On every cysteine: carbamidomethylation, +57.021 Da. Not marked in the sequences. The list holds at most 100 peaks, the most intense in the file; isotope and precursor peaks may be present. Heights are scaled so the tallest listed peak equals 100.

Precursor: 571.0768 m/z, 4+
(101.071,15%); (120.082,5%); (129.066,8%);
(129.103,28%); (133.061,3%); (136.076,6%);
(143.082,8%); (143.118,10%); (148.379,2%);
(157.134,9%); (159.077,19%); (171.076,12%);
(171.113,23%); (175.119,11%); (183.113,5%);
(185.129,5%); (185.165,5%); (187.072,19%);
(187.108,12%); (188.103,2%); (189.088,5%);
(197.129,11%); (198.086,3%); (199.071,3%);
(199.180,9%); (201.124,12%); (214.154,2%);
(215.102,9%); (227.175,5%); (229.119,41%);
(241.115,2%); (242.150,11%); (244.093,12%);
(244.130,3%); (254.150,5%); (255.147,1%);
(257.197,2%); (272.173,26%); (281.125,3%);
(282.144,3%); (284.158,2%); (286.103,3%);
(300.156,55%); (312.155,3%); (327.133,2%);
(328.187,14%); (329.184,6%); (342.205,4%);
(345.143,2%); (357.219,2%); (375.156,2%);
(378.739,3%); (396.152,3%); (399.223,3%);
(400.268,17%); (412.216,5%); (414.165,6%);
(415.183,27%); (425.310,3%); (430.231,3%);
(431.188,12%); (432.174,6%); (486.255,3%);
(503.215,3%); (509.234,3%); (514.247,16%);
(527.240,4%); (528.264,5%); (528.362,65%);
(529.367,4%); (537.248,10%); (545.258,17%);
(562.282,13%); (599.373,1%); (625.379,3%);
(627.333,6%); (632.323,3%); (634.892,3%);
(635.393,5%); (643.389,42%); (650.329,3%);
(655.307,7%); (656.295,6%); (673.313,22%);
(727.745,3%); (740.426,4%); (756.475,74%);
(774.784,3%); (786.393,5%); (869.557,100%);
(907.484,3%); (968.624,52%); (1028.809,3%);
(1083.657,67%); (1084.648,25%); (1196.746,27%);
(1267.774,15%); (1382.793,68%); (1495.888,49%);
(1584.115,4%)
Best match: IGASTDQILDALDVILDKKPR
Certainty: confident
Modified residues: none
Calculated mass: 2280.2689 Da
Bonds covered: 19 of 20
From protein: Chaperone protein ClpB (clpB, A0AA87TF51)
Location: 53-73
Neutral mass: 2280.278 Da
Order not shown by the fragments: I1-G2
Explained peaks:
- 175.119: y1
- 272.173: y2
- 400.268: y3
- 528.362: y4
- 643.389: y5
- 756.475: y6
- 378.739: y6^2
- 869.557: y7
- 968.624: y8
- 1083.657: y9
- 1196.746: y10
- 1267.774: y11
- 1382.793: y12
- 1495.888: y13
- 171.113: b2
- 242.150: b3
- 329.184: b4
- 430.231: b5
- 545.258: b6
- 673.313: b7
- 786.393: b8
- 255.147: y2-NH3
- 625.379: y5-H2O
- 412.216: b5-H2O
- 527.240: b6-H2O
- 655.307: b7-H2O
- 656.295: b7-NH3
- 143.118: a2
- 214.154: a3
- 129.066: internal GA
- 157.134: internal AL-CO
- 159.077: internal AS
- 171.076: internal ST-H2O
- 185.129: internal AL
- 187.072: internal DA
- 187.108: internal DV-CO
- 189.088: internal ST
- 199.180: internal IL-CO
- 201.124: internal LD-CO
- 215.102: internal DV
- 227.175: internal IL
- 229.119: internal LD
- 244.093: internal DQ
- 244.130: internal DK
- 257.197: internal KK
- 300.156: internal LDA
- 327.133: internal TDQ-H2O
- 328.187: internal LDV
- 342.205: internal ILD
- 345.143: internal TDQ
- 399.223: internal ALDV
- 415.183: internal DALD
- 432.174: internal STDQ
- 101.071: immonium Q
- 529.367: y4 M+1

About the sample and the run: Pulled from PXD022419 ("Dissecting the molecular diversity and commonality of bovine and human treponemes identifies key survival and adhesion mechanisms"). Experimental condition: material: cell pellet. Proteolytic enzyme: trypsin. MS instrument: Q Exactive.